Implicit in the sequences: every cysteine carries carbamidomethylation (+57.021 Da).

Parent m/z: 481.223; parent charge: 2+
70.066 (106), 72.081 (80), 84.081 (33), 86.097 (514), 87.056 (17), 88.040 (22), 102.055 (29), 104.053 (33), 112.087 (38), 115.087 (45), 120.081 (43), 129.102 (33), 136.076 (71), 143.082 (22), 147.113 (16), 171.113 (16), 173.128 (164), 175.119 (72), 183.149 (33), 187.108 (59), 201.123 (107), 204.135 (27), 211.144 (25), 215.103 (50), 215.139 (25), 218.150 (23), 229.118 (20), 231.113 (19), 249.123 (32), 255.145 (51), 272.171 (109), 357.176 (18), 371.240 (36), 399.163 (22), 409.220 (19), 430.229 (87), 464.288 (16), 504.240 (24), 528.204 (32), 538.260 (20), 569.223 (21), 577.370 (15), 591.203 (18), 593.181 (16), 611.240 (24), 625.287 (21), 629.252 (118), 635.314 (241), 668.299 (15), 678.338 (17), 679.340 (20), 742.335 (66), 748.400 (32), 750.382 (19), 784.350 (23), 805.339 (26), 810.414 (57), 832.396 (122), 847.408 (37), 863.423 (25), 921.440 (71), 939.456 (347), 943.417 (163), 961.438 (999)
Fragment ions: y1 175.119; y2 272.171; y3 371.240; y6 832.396; b4 591.203; y2-NH3 255.145; y5-NH3 668.299; a1 102.055; a2 249.123; prec 961.438; P immonium 70.066; V immonium 72.081; R-NH3 immonium 112.087; F immonium 120.081; Y immonium 136.076
Peptide call: EFYEVPR plus a sodium ion in place of a proton (+21.982 Da), site not determined
Estimated probability: 0.60
Measured neutral mass: 960.431 Da

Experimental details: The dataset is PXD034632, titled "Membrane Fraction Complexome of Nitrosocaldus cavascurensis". The sample was sourced from Candidatus Nitrosocaldus cavascurensis. The sample: material: cell membrane fraction; medium: freshwater medium with 1 mM ammonium chloride and 1 mM pyruvate; setting: bioreactor batch culture at 68 °C, pH 7.0; extract: n-dodecyl-beta-D-maltoside solubilized membrane proteins, blue-native PAGE gel bands. Proteins were cut into peptides with trypsin. Instrument | Q Exactive HF. The software merged each recognised isotope cluster into one peak at charge 1.